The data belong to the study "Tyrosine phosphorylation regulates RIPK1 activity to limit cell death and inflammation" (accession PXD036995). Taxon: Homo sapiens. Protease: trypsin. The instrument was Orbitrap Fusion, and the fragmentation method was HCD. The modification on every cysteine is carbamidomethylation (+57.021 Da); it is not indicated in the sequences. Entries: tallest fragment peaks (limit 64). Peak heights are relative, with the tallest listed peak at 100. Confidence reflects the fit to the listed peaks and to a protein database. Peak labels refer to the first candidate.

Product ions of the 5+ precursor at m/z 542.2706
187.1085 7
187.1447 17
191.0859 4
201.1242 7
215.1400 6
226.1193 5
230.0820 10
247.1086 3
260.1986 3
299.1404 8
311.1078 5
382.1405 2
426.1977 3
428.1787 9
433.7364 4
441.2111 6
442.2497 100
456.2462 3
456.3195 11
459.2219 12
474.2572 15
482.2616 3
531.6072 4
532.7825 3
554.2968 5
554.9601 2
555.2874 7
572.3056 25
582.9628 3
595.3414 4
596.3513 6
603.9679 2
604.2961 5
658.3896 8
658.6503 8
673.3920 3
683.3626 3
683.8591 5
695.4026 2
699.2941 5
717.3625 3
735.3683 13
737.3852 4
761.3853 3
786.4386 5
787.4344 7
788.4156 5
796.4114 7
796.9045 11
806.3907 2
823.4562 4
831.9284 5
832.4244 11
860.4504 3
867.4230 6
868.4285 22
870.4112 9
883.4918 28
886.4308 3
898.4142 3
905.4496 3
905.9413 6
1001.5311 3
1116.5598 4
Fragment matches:
572.3056,b6
474.2572,y4
735.3683,b7
459.2219,b5
787.4344,y7
796.4114,y14(2+)
441.2111,b5-H2O
226.1193,b2-H2O
554.2968,b6-H2O
831.9284,y15(2+)
683.8591,y12(2+) iso1
673.3920,y6
456.2462,y4-H2O
683.3626,y12(2+)
905.4496,y16(2+)
1001.5311,y9
717.3625,b7-H2O
603.9679,y16(3+)
554.9601,y15(3+)
Best match: KN(+0.98)GGTLYYM(+15.99)APEHLNDVNAKPTEK 90%
Modified residues: deamidation on N2 and oxidation on M9
Elemental formula: C118H183N31O40S
Bonds covered: 11 of 23
Species: Homo sapiens
Neutral mass: 2706.317 Da